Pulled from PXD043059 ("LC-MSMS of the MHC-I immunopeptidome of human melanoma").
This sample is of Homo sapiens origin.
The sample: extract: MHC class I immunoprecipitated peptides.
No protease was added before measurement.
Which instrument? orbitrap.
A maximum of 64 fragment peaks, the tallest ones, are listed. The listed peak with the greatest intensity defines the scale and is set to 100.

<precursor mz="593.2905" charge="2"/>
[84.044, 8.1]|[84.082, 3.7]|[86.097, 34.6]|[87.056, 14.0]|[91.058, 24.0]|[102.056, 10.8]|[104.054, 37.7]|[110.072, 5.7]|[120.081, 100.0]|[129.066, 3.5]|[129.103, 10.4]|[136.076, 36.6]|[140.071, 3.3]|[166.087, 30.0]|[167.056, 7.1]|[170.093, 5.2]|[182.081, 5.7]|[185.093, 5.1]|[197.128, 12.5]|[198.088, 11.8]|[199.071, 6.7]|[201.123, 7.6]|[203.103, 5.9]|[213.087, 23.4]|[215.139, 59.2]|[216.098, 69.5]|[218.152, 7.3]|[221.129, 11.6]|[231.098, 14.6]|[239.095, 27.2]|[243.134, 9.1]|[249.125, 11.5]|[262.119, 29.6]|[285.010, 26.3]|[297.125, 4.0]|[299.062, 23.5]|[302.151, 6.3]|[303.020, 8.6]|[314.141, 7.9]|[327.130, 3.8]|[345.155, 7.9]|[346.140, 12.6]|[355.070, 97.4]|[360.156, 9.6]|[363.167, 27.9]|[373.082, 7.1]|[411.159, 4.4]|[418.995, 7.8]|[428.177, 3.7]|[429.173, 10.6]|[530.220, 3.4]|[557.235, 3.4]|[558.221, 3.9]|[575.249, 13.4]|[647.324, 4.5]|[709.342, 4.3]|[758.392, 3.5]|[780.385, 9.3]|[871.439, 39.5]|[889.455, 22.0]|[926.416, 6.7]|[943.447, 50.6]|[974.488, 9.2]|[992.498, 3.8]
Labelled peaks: 84.044 imm E-H2O | 86.097 imm L/I | 87.056 imm N | 102.056 a1+ | 104.054 imm M | 120.081 imm F | 136.076 imm Y | 166.087 y1+ | 215.139 a2+ | 243.134 b2+ | 297.125 y2+ | 709.342 y6+ | 758.392 b7-NH3+ | 780.385 y7+ | 871.439 b8-H2O+ | 889.455 b8+ | 926.416 y8-NH3+ | 943.447 y8+
Proposed sequence: EIYARAANMF (98%)
Precursor mass error: +1.4 ppm; Share of listed intensity explained: 44%; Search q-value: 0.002; Organism: Homo sapiens; Neutral mass: 1184.566 Da; Stretches of unproven order: E1-I2, R5-N8